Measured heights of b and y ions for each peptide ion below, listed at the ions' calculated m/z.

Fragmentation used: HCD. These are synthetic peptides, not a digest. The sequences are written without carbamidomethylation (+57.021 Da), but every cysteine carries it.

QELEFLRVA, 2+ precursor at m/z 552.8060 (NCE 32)
258.108 ; intensité 202 = b2
345.224 ; intensité 358 = y3
371.193 ; intensité 66 = b3
458.309 ; intensité 375 = y4
605.377 ; intensité 999 = y5
734.420 ; intensité 855 = y6
847.504 ; intensité 944 = y7
976.546 ; intensité 129 = y8

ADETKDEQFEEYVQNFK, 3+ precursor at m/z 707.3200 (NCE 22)
147.113 ; intensité 128 = y1
187.071 ; intensité 499 = b2
268.645 ; intensité 7 = y4^2
294.181 ; intensité 180 = y2
316.114 ; intensité 171 = b3
318.179 ; intensité 74 = y5^2
395.167 ; intensité 21 = b7^2
399.711 ; intensité 301 = y6^2
408.224 ; intensité 459 = y3
417.162 ; intensité 134 = b4
459.196 ; intensité 339 = b8^2
464.232 ; intensité 107 = y7^2
528.753 ; intensité 119 = y8^2
532.730 ; intensité 402 = b9^2
536.283 ; intensité 904 = y4
545.257 ; intensité 69 = b5
597.251 ; intensité 637 = b10^2
602.288 ; intensité 282 = y9^2
635.351 ; intensité 999 = y5
660.284 ; intensité 60 = b6
661.773 ; intensité 723 = b11^2
666.317 ; intensité 26 = y10^2
730.838 ; intensité 7 = y11^2
743.304 ; intensité 270 = b12^2
788.352 ; intensité 12 = y12^2
789.326 ; intensité 124 = b7
792.839 ; intensité 96 = b13^2
798.414 ; intensité 932 = y6
852.399 ; intensité 70 = y13^2
856.868 ; intensité 46 = b14^2
902.923 ; intensité 137 = y14^2
913.889 ; intensité 38 = b15^2
917.385 ; intensité 589 = b8
927.457 ; intensité 797 = y7
967.444 ; intensité 237 = y15^2
987.424 ; intensité 40 = b16^2
1024.958 ; intensité 74 = y16^2
1056.500 ; intensité 316 = y8
1064.453 ; intensité 213 = b9
1193.496 ; intensité 112 = b10
1203.568 ; intensité 97 = y9
1322.538 ; intensité 176 = b11
1485.602 ; intensité 40 = b12
1584.670 ; intensité 8 = b13

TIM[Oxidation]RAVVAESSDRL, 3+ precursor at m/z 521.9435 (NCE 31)
132.102 ; intensité 54 = y1
215.139 ; intensité 104 = b2
259.641 ; intensité 21 = b4^2
288.203 ; intensité 129 = y2
289.151 ; intensité 30 = y5^2
295.160 ; intensité 231 = b5^2
344.694 ; intensité 280 = b6^2
389.190 ; intensité 25 = y7^2
394.228 ; intensité 162 = b7^2
403.230 ; intensité 102 = y3
429.747 ; intensité 65 = b8^2
438.725 ; intensité 21 = y8^2
488.259 ; intensité 21 = y9^2
490.262 ; intensité 298 = y4
494.268 ; intensité 22 = b9^2
518.276 ; intensité 66 = b4
577.294 ; intensité 999 = y5
589.313 ; intensité 206 = b5
601.828 ; intensité 34 = y11^2
675.346 ; intensité 587 = y12^2
688.381 ; intensité 810 = b6
706.337 ; intensité 746 = y6
716.864 ; intensité 15 = b13^2
731.888 ; intensité 55 = y13^2
777.374 ; intensité 842 = y7
787.449 ; intensité 361 = b7
858.487 ; intensité 175 = b8
876.442 ; intensité 238 = y8
975.511 ; intensité 14 = y9
987.529 ; intensité 39 = b9

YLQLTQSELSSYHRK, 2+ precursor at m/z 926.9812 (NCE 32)
277.155 ; intensité 423 = b2
303.214 ; intensité 253 = y2
405.213 ; intensité 999 = b3
440.273 ; intensité 297 = y3
518.297 ; intensité 154 = b4
603.336 ; intensité 158 = y4
619.345 ; intensité 103 = b5
668.336 ; intensité 131 = y11^2
690.368 ; intensité 215 = y5
724.878 ; intensité 133 = y12^2
777.400 ; intensité 401 = y6
788.908 ; intensité 435 = y13^2
845.450 ; intensité 160 = y14^2
853.928 ; intensité 66 = b14^2
890.484 ; intensité 292 = y7
1019.527 ; intensité 354 = y8
1106.559 ; intensité 785 = y9
1234.617 ; intensité 579 = y10
1335.665 ; intensité 916 = y11
1448.749 ; intensité 479 = y12
1576.808 ; intensité 164 = y13

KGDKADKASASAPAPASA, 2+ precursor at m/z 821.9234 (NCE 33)
177.087 ; intensité 95 = y2
186.124 ; intensité 15 = b2
248.124 ; intensité 50 = y3
301.151 ; intensité 46 = b3
345.177 ; intensité 999 = y4
416.214 ; intensité 60 = y5
429.246 ; intensité 56 = b4
486.759 ; intensité 15 = b10^2
500.283 ; intensité 33 = b5
513.267 ; intensité 274 = y6
530.275 ; intensité 14 = b11^2
565.794 ; intensité 119 = b12^2
584.304 ; intensité 49 = y7
614.320 ; intensité 111 = b13^2
615.310 ; intensité 93 = b6
649.839 ; intensité 260 = b14^2
698.365 ; intensité 72 = b15^2
729.365 ; intensité 8 = y16^2
733.884 ; intensité 128 = b16^2
742.373 ; intensité 7 = y9
743.405 ; intensité 52 = b7
777.400 ; intensité 56 = b17^2
814.442 ; intensité 53 = b8
901.474 ; intensité 36 = b9
972.511 ; intensité 77 = b10
1028.537 ; intensité 17 = y12
1059.543 ; intensité 78 = b11
1130.580 ; intensité 367 = b12
1143.564 ; intensité 8 = y13
1227.633 ; intensité 39 = b13
1298.670 ; intensité 421 = b14
1342.696 ; intensité 8 = y15

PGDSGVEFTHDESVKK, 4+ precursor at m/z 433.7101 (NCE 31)
147.113 ; intensité 297 = y1
155.081 ; intensité 102 = b2
231.158 ; intensité 34 = y4^2
270.108 ; intensité 609 = b3
275.208 ; intensité 180 = y2
295.679 ; intensité 14 = y5^2
353.193 ; intensité 15 = y6^2
357.140 ; intensité 105 = b4
364.189 ; intensité 34 = y9^3
374.276 ; intensité 34 = y3
414.162 ; intensité 999 = b5
421.722 ; intensité 400 = y7^2
461.308 ; intensité 68 = y4
472.246 ; intensité 410 = y8^2
513.230 ; intensité 220 = b6
514.228 ; intensité 67 = b10^2
545.780 ; intensité 493 = y9^2
590.351 ; intensité 66 = y5
610.301 ; intensité 467 = y10^2
642.273 ; intensité 46 = b7
659.836 ; intensité 31 = y11^2
688.346 ; intensité 27 = y12^2
705.378 ; intensité 198 = y6
842.437 ; intensité 142 = y7
943.484 ; intensité 69 = y8